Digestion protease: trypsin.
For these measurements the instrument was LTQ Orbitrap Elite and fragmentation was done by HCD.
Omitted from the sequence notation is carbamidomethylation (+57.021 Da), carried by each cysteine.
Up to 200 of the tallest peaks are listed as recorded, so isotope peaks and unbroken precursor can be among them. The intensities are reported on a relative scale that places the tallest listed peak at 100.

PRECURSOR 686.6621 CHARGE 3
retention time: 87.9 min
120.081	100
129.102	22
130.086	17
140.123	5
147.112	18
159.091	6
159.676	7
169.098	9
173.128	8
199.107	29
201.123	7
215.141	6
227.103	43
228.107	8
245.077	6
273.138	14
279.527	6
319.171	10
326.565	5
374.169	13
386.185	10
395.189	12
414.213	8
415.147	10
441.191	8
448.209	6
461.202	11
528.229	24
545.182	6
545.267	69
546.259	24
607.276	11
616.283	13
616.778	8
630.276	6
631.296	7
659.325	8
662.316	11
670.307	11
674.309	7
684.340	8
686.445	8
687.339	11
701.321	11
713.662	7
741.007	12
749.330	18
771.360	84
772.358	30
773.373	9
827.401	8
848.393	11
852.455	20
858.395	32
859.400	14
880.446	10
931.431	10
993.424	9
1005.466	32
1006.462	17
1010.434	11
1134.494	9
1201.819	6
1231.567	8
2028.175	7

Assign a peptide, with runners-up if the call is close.
1. LSDETLPAPEFSPEPESGR (99%)

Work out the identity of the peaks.
y3 (319.171) | y4 (448.209) | y5 (545.267) | y5++ (273.138) | y6 (674.309) | y7 (771.360) | y7++ (386.185) | y8 (858.395) | y9 (1005.466) | y10 (1134.494) | y11 (1231.567) | y11++ (616.283) | b2 (201.123) | b6 (659.325) | b8 (827.401) | y11-H2O++ (607.276) | b5-H2O (528.229) | a2 (173.128) | int. PA (169.098) | int. PE-CO (199.107) | int. PE (227.103) | int. DE (245.077) | int. PEF (374.169) | int. PAPE (395.189) | int. PEFS (461.202) | imm(F) (120.081) | int. PE M+1 (228.107) | y7 M+1 (772.358) | y8 M+1 (859.400) | y9 M+1 (1006.462)